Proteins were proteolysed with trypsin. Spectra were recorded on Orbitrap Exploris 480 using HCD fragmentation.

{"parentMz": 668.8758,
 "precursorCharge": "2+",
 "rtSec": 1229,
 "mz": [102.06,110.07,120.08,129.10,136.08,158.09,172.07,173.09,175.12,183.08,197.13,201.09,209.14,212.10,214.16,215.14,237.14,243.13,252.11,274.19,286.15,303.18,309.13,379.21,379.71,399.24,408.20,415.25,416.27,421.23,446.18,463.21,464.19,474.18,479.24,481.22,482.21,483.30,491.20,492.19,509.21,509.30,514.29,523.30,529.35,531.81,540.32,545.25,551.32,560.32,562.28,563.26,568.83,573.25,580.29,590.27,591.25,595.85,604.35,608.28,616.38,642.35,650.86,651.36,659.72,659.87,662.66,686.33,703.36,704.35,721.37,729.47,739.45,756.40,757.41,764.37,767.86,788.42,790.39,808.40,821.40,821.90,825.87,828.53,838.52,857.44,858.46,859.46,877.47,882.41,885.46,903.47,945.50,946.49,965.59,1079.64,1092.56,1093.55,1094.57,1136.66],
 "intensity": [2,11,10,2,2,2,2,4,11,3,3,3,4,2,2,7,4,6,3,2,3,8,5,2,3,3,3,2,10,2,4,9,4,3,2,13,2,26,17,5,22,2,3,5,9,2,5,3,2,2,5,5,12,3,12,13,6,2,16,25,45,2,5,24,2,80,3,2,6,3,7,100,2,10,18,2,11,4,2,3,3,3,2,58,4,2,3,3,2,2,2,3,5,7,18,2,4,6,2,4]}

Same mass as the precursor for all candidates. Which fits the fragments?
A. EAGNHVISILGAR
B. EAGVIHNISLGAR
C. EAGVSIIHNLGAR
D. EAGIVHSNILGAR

Candidate A, EAGNHVISILGAR. b and y ions with a match: 19 for A, 11 for B, 9 for C and 11 for D.

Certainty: very high
What each peak is:
a1: 102.06
Imm-H: 110.07
y1-NH3: 158.09
internal-GN: 172.07
a2: 173.09
y1: 175.12
b2-H2O: 183.08
b2: 201.09
internal-HV-CO: 209.14
internal-HV: 237.14
internal-NH: 252.11
y3-NH3: 286.15
y3: 303.18
y4-NH3: 399.24
internal-GNHV: 408.20
y4: 416.27
a5: 481.22
y9(2+): 483.30
b5-H2O: 491.20
b5-NH3: 492.19
b5: 509.21
y5: 529.35
y10-NH3(2+): 531.81
y10(2+): 540.32
y11-NH3(2+): 560.32
y11(2+): 568.83
a6: 580.29
b6-H2O: 590.27
b6-NH3: 591.25
y12(2+): 604.35
b6: 608.28
y6: 616.38
precursor-H2O(2+): 659.87
b7-H2O: 703.36
b7-NH3: 704.35
b7: 721.37
y7: 729.47
b8-H2O: 790.39
b8: 808.40
y8: 828.53
b9-H2O: 903.47
y9: 965.59
y10: 1079.64
y11: 1136.66